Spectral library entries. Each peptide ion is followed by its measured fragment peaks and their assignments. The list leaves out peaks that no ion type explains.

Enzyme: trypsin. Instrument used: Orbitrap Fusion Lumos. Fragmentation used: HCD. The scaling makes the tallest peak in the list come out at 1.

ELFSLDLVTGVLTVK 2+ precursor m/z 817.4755
120.08/0.245 <imm F>,
129.10/0.044 <y1-H2O>,
147.11/0.088 <y1>,
173.13/0.117 <SL-CO internal>,
201.12/0.063 <SL internal>,
215.14/0.254 <a2>,
243.14/0.356 <b2>,
246.18/0.079 <y2>,
316.15/0.064 <SLD internal>,
347.23/0.162 <y3>,
390.20/0.077 <b3>,
459.22/0.193 <b4-H2O>,
460.32/0.126 <y4>,
463.22/0.106 <FSLD internal>,
572.32/0.104 <b5-H2O>,
616.41/0.252 <y6>,
687.34/0.122 <b6-H2O>,
705.35/0.091 <b6>,
717.46/0.642 <y7>,
800.42/0.083 <b7-H2O>,
929.61/0.275 <y9>,
1044.63/1.000 <y10>,
1157.71/0.361 <y11>,
1244.75/0.638 <y12>,
1391.81/0.277 <y13>
Match confidence: 99%

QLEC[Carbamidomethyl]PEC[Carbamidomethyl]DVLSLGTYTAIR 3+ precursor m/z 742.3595
133.04/0.172 <imm C(cam)>,
136.07/0.341 <imm Y>,
175.12/0.247 <y1>,
214.15/0.140 <a2>,
531.23/0.192 <b4>,
623.36/0.216 <y5>,
724.39/0.417 <y6>,
781.42/1.000 <y7>,
894.50/0.176 <y8>,
981.54/0.482 <y9>,
1032.38/0.524 <b8>,
1094.63/0.264 <y10>,
1131.46/0.341 <b9>,
1313.56/0.170 <b11-H2O>
Match confidence: 99%

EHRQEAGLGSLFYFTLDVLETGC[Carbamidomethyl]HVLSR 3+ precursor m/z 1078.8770
175.12/0.078 <y1>,
262.15/0.141 <y2>,
375.24/0.244 <y3>,
414.71/0.064 <y7(2+)>,
465.24/0.152 <y8(2+)>,
474.31/0.148 <y4>,
524.25/0.068 <b10-H2O(2+)>,
524.76/0.068 <b10-H2O(2+) M+1>,
529.75/0.096 <y9(2+)>,
533.26/0.140 <b10(2+)>,
580.79/0.191 <b11-H2O(2+)>,
586.30/0.185 <y10(2+)>,
589.80/0.238 <b11(2+)>,
611.37/0.116 <y5>,
635.84/0.116 <y11(2+)>,
654.33/0.082 <b12-H2O(2+)>,
663.33/0.473 <b12(2+)>,
680.31/0.062 <b5>,
693.35/0.080 <y12(2+)>,
735.85/0.056 <b13-H2O(2+)>,
744.87/0.461 <b13(2+)>,
749.89/0.141 <y13(2+)>,
751.36/0.068 <b6>,
771.39/0.154 <y6>,
800.41/0.135 <y14(2+)>,
809.40/0.069 <b14-H2O(2+)>,
809.90/0.085 <b14-NH3(2+)>,
818.40/0.397 <b14(2+)>,
828.42/0.585 <y7>,
859.92/0.448 <b15-H2O(2+)>,
868.93/0.300 <b15(2+)>,
873.96/0.090 <y15(2+)>,
911.47/0.089 <y8-H2O>,
916.46/0.282 <b16-H2O(2+)>,
921.45/0.126 <b8>,
925.47/0.170 <b16(2+)>,
929.46/0.622 <y8>,
955.48/0.094 <y16(2+)>,
973.98/0.238 <b17-H2O(2+)>,
982.98/1.000 <b17(2+)>,
1023.51/0.126 <b18-H2O(2+)>,
1032.52/0.608 <b18(2+)>,
1058.51/0.928 <y9>,
1065.50/0.065 <b10>,
1072.87/0.392 <precursor-H2O(3+)>,
1073.21/0.852 <precursor-NH3(3+)>,
1080.56/0.112 <b19-NH3(2+)>,
1089.06/0.308 <b19(2+)>,
1144.59/0.095 <b20-H2O(2+)>,
1153.59/0.174 <b20(2+)>,
1171.59/0.987 <y10>,
1178.60/0.232 <b11>,
1204.11/0.136 <b21(2+)>,
1252.63/0.059 <y11-H2O>,
1270.66/0.320 <y11>,
1325.67/0.214 <b12>,
1372.65/0.060 <b24-NH3(2+)>,
1381.15/0.057 <b24(2+)>,
1385.69/0.643 <y12>,
1430.71/0.060 <b25(2+)>,
1488.72/0.182 <b13>,
1498.77/0.304 <y13>,
1599.83/0.225 <y14>,
1635.80/0.102 <b14>,
1746.90/0.119 <y15>
Match confidence: 99%

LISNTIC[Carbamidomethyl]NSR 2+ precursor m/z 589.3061
173.13/0.012 <IS-CO internal>,
175.12/0.021 <y1>,
199.18/0.432 <a2>,
201.12/0.019 <IS internal>,
202.08/0.024 <SN internal>,
227.18/0.136 <b2>,
285.12/0.017 <SNT-H2O internal>,
303.13/0.028 <SNT internal>,
314.21/0.030 <b3>,
366.68/0.012 <y6-H2O(2+)>,
376.20/0.029 <y3>,
416.21/0.010 <ISNT internal>,
467.22/0.046 <y8-H2O(2+)>,
467.71/0.027 <y8-NH3(2+)>,
511.29/0.021 <b5-H2O>,
519.20/0.016 <y4-NH3>,
529.31/0.013 <b5>,
536.23/0.149 <y4>,
580.30/0.030 <precursor-H2O(2+)>,
649.31/0.114 <y5>,
732.36/0.011 <y6-H2O>,
750.36/0.136 <y6>,
847.37/0.011 <y7-NH3>,
864.40/0.138 <y7>,
933.42/0.058 <y8-H2O>,
934.41/0.143 <y8-NH3>,
951.43/1.000 <y8>,
1064.53/0.045 <y9>
Match confidence: 99%

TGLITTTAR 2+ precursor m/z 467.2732
131.08/0.045 <a2>,
159.08/0.148 <b2>,
175.12/0.100 <y1>,
246.16/0.023 <y2>,
272.16/0.386 <b3>,
322.69/0.023 <y6-H2O(2+)>,
347.20/0.035 <y3>,
448.25/0.199 <y4>,
458.27/0.033 <precursor-H2O(2+)>,
531.29/0.036 <y5-H2O>,
549.30/1.000 <y5>,
644.38/0.044 <y6-H2O>,
662.39/0.801 <y6>,
775.47/0.105 <y7>,
832.49/0.100 <y8>
Match confidence: 99%